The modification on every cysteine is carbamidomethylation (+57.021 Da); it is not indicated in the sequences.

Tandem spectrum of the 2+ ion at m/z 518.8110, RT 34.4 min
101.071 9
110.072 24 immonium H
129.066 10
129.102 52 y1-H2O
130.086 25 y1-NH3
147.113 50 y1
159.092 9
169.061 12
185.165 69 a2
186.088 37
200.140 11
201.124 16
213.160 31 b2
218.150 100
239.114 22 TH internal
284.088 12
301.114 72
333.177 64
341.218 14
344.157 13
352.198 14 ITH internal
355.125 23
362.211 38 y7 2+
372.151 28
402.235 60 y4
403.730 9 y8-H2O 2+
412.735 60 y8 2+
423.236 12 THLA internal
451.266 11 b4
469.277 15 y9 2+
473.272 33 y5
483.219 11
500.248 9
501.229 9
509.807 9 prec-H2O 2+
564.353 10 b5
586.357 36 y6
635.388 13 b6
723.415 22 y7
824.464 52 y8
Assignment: VITHLAPGTK, secure, 99%
Modified residues: none; Precursor mass error: -0.2 ppm; Share of listed intensity explained: 59%; Species: Homo sapiens; Neutral mass: 1035.607 Da; Order not fixed by the main ion series: P7-T9

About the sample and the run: Origin (species): Homo sapiens. Conditions of this sample: material: saliva; clinical group: healthy; fraction: 8. Spectra were acquired by HCD fragmentation.